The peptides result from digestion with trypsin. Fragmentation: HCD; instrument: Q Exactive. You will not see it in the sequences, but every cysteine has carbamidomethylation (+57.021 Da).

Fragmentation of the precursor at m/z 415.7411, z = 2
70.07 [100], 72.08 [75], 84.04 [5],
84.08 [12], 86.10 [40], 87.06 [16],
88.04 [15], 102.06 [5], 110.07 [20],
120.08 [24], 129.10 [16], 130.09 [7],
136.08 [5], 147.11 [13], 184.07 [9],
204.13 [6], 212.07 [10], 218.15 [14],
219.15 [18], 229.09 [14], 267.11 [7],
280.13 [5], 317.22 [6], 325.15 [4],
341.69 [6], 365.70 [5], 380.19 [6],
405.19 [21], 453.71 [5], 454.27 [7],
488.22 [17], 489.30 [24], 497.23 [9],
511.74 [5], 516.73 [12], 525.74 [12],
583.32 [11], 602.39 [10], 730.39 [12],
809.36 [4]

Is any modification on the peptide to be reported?
No.

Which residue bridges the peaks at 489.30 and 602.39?
The separation is 113.09, consistent with leucine or isoleucine (L/I) at residue mass 113.08.

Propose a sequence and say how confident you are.
NNLGTIAK
Confidence: very strong, 99%
Other contenders: none

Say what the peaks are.
* 84.08 = imm K-NH3
* 86.10 = imm L/I
* 87.06 = a(1)
* 129.10 = y(1)-H2O
* 130.09 = y(1)-NH3
* 147.11 = y(1)
* 212.07 = b(2)-NH3
* 218.15 = y(2)
* 229.09 = b(2)
* 325.15 = b(3)-NH3
* 489.30 = y(5)
* 602.39 = y(6)

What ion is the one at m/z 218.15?
For m/z 218.15, the assignment is y(2): the last 2 residues (AK), charge 1+.

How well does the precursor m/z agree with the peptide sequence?
The expected m/z is 415.7402, making the error +2.3 ppm.

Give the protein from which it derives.
Heat shock protein HSP 90-alpha A2 (HSP90AA2P, Q14568), residues 105 to 112 (not unique: other genes encoding it, 3).